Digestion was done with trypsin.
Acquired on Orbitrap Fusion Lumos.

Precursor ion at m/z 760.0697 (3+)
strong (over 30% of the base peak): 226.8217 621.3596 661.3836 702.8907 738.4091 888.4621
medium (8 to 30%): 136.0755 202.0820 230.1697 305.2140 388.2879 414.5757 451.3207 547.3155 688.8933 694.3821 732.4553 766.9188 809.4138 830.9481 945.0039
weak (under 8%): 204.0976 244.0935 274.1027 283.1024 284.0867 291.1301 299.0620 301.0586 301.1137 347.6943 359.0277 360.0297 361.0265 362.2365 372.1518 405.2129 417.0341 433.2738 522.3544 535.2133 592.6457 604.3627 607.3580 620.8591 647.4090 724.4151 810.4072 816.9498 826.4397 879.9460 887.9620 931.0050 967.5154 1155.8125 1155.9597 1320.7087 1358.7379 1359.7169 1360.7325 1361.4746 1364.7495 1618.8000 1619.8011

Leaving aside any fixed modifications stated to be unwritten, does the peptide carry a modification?
Yes. Mods: a TMTpro tag on the N-terminus and a TMTpro tag on K6.

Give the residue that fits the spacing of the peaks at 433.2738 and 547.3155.
Measured gap 114.0417 versus residue mass 114.0429: a match to asparagine (N).

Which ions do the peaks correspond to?
136.08,immonium Y
202.08,internal SN
204.10,y(2)
244.09,internal QD
274.10,y(3)-NH3
291.13,y(3)
301.11,internal GQD
305.21,intact tag
362.24,b(1)
372.15,internal AGQD
433.27,b(2)
547.32,b(3)
621.36,b(6)^2
694.38,b(4)
702.89,b(7)^2
738.41,b(8)^2
766.92,b(9)^2
809.41,b(5)
830.95,b(10)^2
879.95,b(11)-NH3^2
888.46,b(11)^2
945.00,b(12)^2

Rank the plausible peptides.
[+304.2071]-GANFDK[+304.2071]YAGQDIVSNA
P(correct): 0.99

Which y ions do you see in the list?
y2 and y3.

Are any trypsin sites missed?
The peptide has 1, after K6.

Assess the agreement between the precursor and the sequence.
Error in ppm: -0.6 (calculated m/z 760.0702).